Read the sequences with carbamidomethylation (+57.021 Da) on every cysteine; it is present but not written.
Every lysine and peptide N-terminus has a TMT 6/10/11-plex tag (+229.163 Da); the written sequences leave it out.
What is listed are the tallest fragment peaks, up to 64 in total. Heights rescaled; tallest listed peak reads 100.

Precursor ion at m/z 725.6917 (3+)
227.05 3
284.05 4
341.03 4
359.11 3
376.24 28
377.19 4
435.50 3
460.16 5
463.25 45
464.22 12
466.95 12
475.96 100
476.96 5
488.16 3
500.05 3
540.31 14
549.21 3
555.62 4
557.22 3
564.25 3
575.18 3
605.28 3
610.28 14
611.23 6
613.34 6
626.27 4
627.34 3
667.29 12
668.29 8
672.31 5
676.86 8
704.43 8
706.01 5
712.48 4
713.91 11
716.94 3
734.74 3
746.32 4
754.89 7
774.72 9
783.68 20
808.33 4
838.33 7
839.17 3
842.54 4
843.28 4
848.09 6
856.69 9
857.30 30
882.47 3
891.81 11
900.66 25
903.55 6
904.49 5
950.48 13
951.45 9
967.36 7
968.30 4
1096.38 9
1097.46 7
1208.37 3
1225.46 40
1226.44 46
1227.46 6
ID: TLS[Phospho]INEEEPEGGFSK - 0.80; or T[Phospho]LSINEEEPEGGFSK - 0.20
The doubt is over which residue is modified.
Protein: Liprin-beta-2 (PPFIBP2, Q8ND30)
Taxon: Homo sapiens
Precursor neutral mass: 2174.053 Da
Annotated peaks, taking the likeliest candidate: y1-NH3 = 359.11, y1 = 376.24, y1 M+1 = 377.19, y2 = 463.25, y2 M+1 = 464.22, y7^2+ = 475.96, y8^2+ = 540.31, b8-H3PO4^2+ = 564.25, y3 = 610.28, b4-H3PO4 = 626.27, y4 = 667.29, b11-H3PO4^2+ = 706.01, b11^2+ = 754.89, b12^2+ = 783.68, b5 = 838.33, b5 M+1 = 839.17, b13^2+ = 857.30, b14-H2O^2+ or b14-NH3^2+ = 891.81, b14^2+ = 900.66, y7 = 950.48, y7 M+1 = 951.45, b6 = 967.36, b6 M+1 = 968.30, b7 = 1096.38, b7 M+1 = 1097.46, b8 = 1225.46

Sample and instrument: The specimen is from Homo sapiens. Recorded for this sample: material: liver biopsy; clinical group: chronic hepatitis C virus infection; treatment: before and after direct-acting antiviral therapy mixed in TMT plex. Source instrument: Orbitrap Fusion. MS2 resolution: low (0.5 m/z tolerance).